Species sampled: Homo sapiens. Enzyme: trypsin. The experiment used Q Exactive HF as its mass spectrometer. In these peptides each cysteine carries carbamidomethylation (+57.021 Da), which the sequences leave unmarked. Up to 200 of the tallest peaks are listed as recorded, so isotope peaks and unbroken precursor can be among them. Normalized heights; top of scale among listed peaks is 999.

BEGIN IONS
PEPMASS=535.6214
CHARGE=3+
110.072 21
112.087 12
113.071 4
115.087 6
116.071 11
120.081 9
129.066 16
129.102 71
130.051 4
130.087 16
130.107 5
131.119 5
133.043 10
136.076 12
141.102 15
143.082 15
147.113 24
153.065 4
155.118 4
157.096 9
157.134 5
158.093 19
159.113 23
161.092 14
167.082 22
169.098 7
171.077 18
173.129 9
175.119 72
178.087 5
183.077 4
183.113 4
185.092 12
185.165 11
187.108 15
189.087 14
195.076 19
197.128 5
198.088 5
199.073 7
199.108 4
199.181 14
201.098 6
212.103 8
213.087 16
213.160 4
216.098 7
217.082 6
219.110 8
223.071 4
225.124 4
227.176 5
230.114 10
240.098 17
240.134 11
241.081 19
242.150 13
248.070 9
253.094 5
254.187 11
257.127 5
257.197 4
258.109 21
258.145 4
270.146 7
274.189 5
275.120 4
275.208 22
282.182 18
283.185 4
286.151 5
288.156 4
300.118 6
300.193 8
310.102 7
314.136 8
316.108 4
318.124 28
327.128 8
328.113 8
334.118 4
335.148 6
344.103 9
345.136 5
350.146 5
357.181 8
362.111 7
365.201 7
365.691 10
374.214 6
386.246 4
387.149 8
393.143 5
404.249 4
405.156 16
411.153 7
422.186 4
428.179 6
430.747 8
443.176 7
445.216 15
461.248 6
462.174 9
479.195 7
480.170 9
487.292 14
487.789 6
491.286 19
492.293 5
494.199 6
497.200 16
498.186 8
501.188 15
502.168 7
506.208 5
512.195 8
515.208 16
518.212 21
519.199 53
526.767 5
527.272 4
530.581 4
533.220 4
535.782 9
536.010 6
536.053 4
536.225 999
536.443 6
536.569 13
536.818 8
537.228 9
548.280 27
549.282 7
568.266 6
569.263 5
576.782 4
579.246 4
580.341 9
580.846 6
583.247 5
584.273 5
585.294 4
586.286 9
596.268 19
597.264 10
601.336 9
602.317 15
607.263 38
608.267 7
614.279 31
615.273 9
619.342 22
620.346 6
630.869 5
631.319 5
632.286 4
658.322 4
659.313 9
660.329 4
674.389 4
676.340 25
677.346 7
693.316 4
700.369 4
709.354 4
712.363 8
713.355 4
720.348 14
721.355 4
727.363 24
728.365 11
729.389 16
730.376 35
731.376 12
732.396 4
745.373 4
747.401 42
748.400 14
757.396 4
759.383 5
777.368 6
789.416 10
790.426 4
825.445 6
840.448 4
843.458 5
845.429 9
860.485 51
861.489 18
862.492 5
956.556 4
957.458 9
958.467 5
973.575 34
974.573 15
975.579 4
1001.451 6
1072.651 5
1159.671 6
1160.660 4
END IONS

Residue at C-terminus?
The residue is lysine (K).

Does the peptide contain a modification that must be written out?
Modifications to report: none.

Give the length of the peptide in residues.
It has 14 residues.

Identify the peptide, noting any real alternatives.
QESTSVLLQQSEKK
Confidence in the match: 0.99

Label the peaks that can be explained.
| m/z | ion |
|---|---|
| 147.11 | y1 |
| 275.21 | y2 |
| 404.25 | y3 |
| 491.29 | y4 |
| 619.34 | y5 |
| 747.40 | y6 |
| 860.49 | y7 |
| 430.75 | y7++ |
| 973.58 | y8 |
| 487.29 | y8++ |
| 1159.67 | y10 |
| 580.34 | y10++ |
| 630.87 | y11++ |
| 258.11 | b2 |
| 533.22 | b5 |
| 632.29 | b6 |
| 745.37 | b7 |
| 129.10 | y1-H2O |
| 130.09 | y1-NH3 |
| 257.20 | y2-H2O |
| 601.34 | y5-H2O |
| 602.32 | y5-NH3 |
| 729.39 | y6-H2O |
| 730.38 | y6-NH3 |
| 365.20 | y6-H2O++ |
| 365.69 | y6-NH3++ |
| 843.46 | y7-NH3 |
| 240.10 | b2-H2O |
| 241.08 | b2-NH3 |
| 327.13 | b3-H2O |
| 328.11 | b3-NH3 |
| 428.18 | b4-H2O |
| 515.21 | b5-H2O |
| 614.28 | b6-H2O |
| 727.36 | b7-H2O |
| 840.45 | b8-H2O |
| 230.11 | a2 |
| 270.15 | int. TSV-H2O |
| 282.18 | int. SVL-H2O |
| 288.16 | int. TSV |
| 300.19 | int. SVL |
| 130.11 | y1-H2O iso1 |
| 283.19 | int. SVL-H2O iso1 |
| 487.79 | y8++ iso1 |
| 492.29 | y4 iso1 |
| 580.85 | y10++ iso1 |
| 620.35 | y5 iso1 |
| 728.37 | b7-H2O iso1 |
| 731.38 | y6-NH3 iso1 |
| 748.40 | y6 iso1 |
| 861.49 | y7 iso1 |
| 862.49 | y7 iso2 |
| 974.57 | y8 iso1 |
| 975.58 | y8 iso2 |